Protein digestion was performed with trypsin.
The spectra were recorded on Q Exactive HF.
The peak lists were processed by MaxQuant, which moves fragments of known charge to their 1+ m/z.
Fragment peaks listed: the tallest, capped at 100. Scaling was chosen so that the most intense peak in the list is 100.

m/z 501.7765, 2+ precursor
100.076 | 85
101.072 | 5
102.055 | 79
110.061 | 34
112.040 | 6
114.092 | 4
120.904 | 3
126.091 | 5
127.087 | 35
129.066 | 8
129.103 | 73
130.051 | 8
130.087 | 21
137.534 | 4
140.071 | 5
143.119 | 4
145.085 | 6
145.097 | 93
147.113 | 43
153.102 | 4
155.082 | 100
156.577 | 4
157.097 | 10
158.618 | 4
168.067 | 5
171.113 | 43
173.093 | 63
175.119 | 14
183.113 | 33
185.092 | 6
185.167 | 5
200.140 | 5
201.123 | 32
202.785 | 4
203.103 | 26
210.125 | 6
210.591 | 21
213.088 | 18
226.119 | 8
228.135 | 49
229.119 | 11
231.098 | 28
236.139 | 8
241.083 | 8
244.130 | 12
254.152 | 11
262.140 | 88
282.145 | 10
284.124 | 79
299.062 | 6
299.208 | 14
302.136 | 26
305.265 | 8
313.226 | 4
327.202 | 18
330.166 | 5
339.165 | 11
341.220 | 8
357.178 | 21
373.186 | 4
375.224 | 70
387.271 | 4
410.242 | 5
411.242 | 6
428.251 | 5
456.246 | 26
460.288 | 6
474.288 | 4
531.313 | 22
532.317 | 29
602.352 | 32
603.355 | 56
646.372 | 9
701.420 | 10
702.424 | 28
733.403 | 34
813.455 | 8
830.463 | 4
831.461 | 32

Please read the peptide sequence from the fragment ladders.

Precursor m/z = 501.7765, charge = 2+, neutral mass = 1001.538 Da.

Series: y; read from: C-terminus; start: water plus a proton (19.018):
y1 147.113: +128.095 = K
y2 262.140: +115.027 = D
y3 375.224: +113.084 = L/I
y4 474.288: +99.064 = V
y5 531.313: +57.025 = G
y6 602.352: +71.039 = A
y7 701.420: +99.068 = V
y8 830.463: +129.043 = E
Subtracting the last y ion from MH+: 172.08 = possibly A + T (order not shown)

b series, reading in from the N-terminus, initial value a proton (1.007):
b2 173.093: +172.086 = possibly A + T (order not shown)
b3 302.136: +129.043 = E

Together the steps give <gap 172.086>EVAGVLDK, with each open stretch written as its mass. Read L as L or I.

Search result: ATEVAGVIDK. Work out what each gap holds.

172.086 = AT (calculated 172.085)
Peptide mass: 1001.539 Da (calculated).

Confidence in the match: very high
Assigned peaks: 102.055 (imm E); 129.103 (y1-H2O); 130.087 (y1-NH3); 145.097 (a2); 147.113 (y1); 155.082 (b2-H2O); 173.093 (b2); 228.135 (internal-VAG); 244.130 (y2-H2O); 262.140 (y2); 284.124 (b3-H2O); 302.136 (b3); 327.202 (internal-VAGV); 330.166 (internal-TEV); 341.220 (internal-AGVI); 357.178 (internal-EVAG); 375.224 (y3); 474.288 (y4); 531.313 (y5); 602.352 (y6); 701.420 (y7); 830.463 (y8)